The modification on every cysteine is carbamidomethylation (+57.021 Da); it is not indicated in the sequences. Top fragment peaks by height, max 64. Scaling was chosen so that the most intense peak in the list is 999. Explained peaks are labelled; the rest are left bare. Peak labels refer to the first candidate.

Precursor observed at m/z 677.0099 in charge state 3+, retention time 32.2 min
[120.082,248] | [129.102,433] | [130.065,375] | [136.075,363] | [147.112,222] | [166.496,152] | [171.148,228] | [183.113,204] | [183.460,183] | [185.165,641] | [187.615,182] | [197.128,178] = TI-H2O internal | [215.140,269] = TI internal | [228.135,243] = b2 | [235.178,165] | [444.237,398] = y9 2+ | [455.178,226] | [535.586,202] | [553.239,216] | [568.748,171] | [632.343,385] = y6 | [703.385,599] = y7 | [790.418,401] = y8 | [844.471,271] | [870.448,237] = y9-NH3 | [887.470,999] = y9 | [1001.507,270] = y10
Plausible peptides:
* LNNGQTWTINPSAGTK[Carbamyl]GAR (confidence 40%)

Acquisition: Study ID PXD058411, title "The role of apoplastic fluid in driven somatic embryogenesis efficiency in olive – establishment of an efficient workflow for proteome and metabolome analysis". Biological source: Olea europaea subsp. europaea. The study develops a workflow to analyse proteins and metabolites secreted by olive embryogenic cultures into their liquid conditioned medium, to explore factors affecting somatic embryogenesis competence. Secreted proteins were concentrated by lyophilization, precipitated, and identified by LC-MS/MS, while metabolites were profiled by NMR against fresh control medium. Sample conditions: strain: cultivar Galega vulgar, embryogenic line; material: conditioned culture medium (secretome). For digestion, trypsin was used. Spectra from Orbitrap Exploris 240.